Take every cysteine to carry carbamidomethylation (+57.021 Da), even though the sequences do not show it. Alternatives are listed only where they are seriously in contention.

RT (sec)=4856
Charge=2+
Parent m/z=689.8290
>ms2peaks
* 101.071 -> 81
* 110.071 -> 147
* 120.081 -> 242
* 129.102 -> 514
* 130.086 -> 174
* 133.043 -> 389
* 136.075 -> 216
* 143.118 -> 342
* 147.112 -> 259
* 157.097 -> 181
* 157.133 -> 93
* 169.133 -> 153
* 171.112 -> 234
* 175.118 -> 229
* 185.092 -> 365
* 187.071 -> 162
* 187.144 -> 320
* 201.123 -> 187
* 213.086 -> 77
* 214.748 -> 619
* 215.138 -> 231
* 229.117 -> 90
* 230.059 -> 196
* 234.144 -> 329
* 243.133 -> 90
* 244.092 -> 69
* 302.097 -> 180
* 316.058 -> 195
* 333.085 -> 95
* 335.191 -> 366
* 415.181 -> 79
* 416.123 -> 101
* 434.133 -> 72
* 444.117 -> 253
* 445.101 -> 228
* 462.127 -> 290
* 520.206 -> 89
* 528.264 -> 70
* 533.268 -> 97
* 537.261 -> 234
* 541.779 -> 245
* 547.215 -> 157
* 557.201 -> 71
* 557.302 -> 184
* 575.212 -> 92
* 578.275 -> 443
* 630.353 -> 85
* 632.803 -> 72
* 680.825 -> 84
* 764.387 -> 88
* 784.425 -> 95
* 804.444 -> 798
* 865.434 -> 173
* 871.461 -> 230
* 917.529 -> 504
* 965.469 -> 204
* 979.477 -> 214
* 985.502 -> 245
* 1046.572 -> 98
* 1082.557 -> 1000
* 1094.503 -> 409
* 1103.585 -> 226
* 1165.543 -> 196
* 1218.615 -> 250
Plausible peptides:
- CN(+0.98)GEILLNETSK [high, 99%]
Modified residues: deamidation on N2; Cleavages seen: 9 of 11; Order not shown by the fragments: N8-E9
Peaks accounted for: 129.102 [y1-H2O], 130.086 [y1-NH3], 133.043 [a1], 147.112 [y1], 234.144 [y2], 302.097 [int. N(+0.98)GE], 316.058 [b3-NH3], 333.085 [b3], 335.191 [y3], 415.181 [int. N(+0.98)GEI], 434.133 [a4], 444.117 [b4-H2O], 445.101 [b4-NH3], 462.127 [b4], 547.215 [a5], 557.201 [b5-H2O], 575.212 [b5], 578.275 [y5], 680.825 [precursor-H2O++], 804.444 [y7], 917.529 [y8], 1046.572 [y9], 1103.585 [y10], 1218.615 [y11]

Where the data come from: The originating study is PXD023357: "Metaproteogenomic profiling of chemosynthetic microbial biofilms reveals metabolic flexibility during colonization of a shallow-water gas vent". Conditions of this sample: organism: microbial mat metagenome (Epsilon- and Gammaproteobacteria); material: filamentous microbial biofilm; setting: shallow-water marine gas vent, about 3 m depth; extract: total protein, Laemmli buffer and urea, in-gel trypsin digest; method: label-free nanoLC-MS/MS, C18, Q Exactive HF, data-dependent acquisition. enzyme=trypsin.